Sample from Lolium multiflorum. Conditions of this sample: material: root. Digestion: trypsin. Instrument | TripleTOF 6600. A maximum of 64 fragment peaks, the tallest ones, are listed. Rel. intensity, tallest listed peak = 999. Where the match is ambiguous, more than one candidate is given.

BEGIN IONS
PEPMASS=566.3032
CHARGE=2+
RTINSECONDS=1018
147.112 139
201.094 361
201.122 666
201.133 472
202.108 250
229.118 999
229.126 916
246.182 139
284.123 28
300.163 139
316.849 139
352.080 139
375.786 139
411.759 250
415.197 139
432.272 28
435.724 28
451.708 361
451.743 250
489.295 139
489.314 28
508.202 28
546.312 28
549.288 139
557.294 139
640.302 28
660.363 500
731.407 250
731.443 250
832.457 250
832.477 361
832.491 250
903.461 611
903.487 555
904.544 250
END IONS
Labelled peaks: 147.112 [y1]; 246.182 [y2]; 432.272 [y4]; 489.295 [y5]; 546.312 [y6]; 660.363 [y7]; 731.407 [y8]; 832.457 [y9]; 903.487 [y10]; 229.118 [b2]; 300.163 [b3]; 201.122 [a2]; 557.294 [parent-H2O++]
Suggested sequence: VEATANGGSVVK (confident, 99%)
PTMs: none; Formula: C47H82N14O18; Calculated monoisotopic mass: 1130.5932 Da; Explained intensity: 42%; Backbone bonds with an ion: 9 of 11; Protein match: Bet v I/Major latex protein domain-containing protein (QYE76_068572, A0AAD8SEQ1); Species: Lolium multiflorum; Order not fixed by the main ion series: V1-E2, S9-V10